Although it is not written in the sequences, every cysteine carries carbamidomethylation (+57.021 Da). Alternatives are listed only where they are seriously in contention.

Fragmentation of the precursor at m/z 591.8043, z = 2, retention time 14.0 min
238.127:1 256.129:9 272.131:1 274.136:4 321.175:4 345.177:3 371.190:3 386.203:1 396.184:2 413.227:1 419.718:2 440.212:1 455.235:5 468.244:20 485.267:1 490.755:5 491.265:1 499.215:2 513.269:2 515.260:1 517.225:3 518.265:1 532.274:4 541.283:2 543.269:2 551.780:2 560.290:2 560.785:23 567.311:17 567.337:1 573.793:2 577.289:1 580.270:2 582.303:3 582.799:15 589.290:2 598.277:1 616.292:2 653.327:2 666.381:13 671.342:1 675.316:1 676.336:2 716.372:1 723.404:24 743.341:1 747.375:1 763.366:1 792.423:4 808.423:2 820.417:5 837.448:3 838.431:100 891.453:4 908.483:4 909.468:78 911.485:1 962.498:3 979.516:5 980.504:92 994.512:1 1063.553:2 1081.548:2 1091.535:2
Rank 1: TTAAN(deam)GVVFSSK, probability 0.99
PTMs: deamidation on N5; Elemental formula: C51H83N13O19; Error: +1.0 ppm; Cleavages seen: 9 of 11; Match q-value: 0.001; Protein: Porin (DAPK24_021260, A0AAV5R4M3); Position in protein: 32-43; Neutral mass: 1181.594 Da; Order not shown by the fragments: S10-K12
Matched peaks:
238.127 1 none
256.129 9 b3-H2O
272.131 1 none
274.136 4 b3
321.175 4 y3
345.177 3 b4
371.190 3 internal N(deam)GVV
386.203 1 none
396.184 2 none
413.227 1 none
419.718 2 y8++
440.212 1 none
455.235 5 y9++
468.244 20 y4
485.267 1 none
490.755 5 y10++
491.265 1 none
499.215 2 b6-H2O
513.269 2 none
515.260 1 none
517.225 3 b6
518.265 1 none
532.274 4 y11-H2O++
541.283 2 y11++
543.269 2 none
551.780 2 none
560.290 2 none
560.785 23 none
567.311 17 y5
567.337 1 none
573.793 2 none
577.289 1 none
580.270 2 none
582.303 3 none
582.799 15 precursor-H2O++
589.290 2 none
598.277 1 b7-H2O
616.292 2 b7
653.327 2 none
666.381 13 y6
671.342 1 none
675.316 1 none
676.336 2 none
716.372 1 none
723.404 24 y7
743.341 1 none
747.375 1 none
763.366 1 none
792.423 4 none
808.423 2 none
820.417 5 y8-H2O
837.448 3 none
838.431 100 y8
891.453 4 y9-H2O
908.483 4 none
909.468 78 y9
911.485 1 none
962.498 3 y10-H2O
979.516 5 none
980.504 92 y10
994.512 1 none
1063.553 2 y11-H2O
1081.548 2 y11
1091.535 2 none

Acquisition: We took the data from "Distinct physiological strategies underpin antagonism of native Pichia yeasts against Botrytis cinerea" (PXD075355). The study covers Pichia kudriavzevii and Pichia kluyveri. Conditions of this sample: material: cells from culture; treatment: mono-culture. The protease here was trypsin. The instrument was timsTOF Pro.